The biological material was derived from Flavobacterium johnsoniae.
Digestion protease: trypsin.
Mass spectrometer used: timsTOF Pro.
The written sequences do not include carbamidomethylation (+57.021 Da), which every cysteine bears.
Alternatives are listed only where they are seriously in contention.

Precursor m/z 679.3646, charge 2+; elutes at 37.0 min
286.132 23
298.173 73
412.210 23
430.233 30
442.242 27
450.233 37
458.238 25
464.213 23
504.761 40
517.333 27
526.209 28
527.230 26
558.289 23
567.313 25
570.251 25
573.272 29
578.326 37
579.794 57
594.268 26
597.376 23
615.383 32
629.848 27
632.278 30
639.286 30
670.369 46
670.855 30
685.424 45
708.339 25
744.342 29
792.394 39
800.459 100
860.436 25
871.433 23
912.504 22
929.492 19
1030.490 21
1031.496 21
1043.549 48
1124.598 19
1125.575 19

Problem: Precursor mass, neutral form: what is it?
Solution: 1356.715 Da, obtained as 2 × (m/z − 1.00728).

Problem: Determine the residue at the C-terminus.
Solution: That is lysine (K).

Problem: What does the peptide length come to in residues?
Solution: 13 residues in total.

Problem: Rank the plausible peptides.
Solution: TTLNQDAPVAISK
ID confidence: strong

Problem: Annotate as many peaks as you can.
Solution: b3-H2O (298.17), b4 (430.23), y5 (517.33), b5 (558.29), y11++ (578.33), precursor-H2O++ (670.37), precursor-NH3++ (670.86), y7 (685.42), b7 (744.34), y8 (800.46), b11 (1124.60)

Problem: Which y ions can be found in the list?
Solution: y5, y7, y8 and y11.

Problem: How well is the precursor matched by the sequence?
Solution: Taking 679.3697 as the calculated m/z, the error equals -7.5 ppm.

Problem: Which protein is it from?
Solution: DNA mismatch repair protein MutS (mutS, A5FJ63), residues 412 to 424.